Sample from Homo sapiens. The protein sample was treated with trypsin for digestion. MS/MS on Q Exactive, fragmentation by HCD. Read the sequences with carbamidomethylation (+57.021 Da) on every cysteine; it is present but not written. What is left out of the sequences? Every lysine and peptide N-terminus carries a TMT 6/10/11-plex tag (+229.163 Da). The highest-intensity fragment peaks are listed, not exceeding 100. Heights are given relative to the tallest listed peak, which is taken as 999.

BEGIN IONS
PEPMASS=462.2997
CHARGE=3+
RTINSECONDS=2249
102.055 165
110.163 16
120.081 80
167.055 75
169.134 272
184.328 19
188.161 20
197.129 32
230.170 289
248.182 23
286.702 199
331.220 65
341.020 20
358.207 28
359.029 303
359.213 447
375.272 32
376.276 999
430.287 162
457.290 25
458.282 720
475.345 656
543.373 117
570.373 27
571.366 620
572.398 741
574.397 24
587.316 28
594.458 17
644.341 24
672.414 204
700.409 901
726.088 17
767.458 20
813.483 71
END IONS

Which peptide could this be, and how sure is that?
EVIELPVK - 99%

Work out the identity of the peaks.
376.276: y_1
700.409: b_4
572.398: y_3
458.282: b_2
475.345: y_2
571.366: b_3
359.213: b_1
230.170: whole tag
169.134: int PV-CO
672.414: a_4
286.702: y_3^2
102.055: imm(E)
430.287: a_2
543.373: a_3
331.220: a_1
197.129: int PV

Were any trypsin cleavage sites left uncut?
Missed cleavages: none.

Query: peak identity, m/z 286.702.
The ion observed at m/z 286.702 is y_3^2. It represents the last 3 residues (PVK), charge 2+.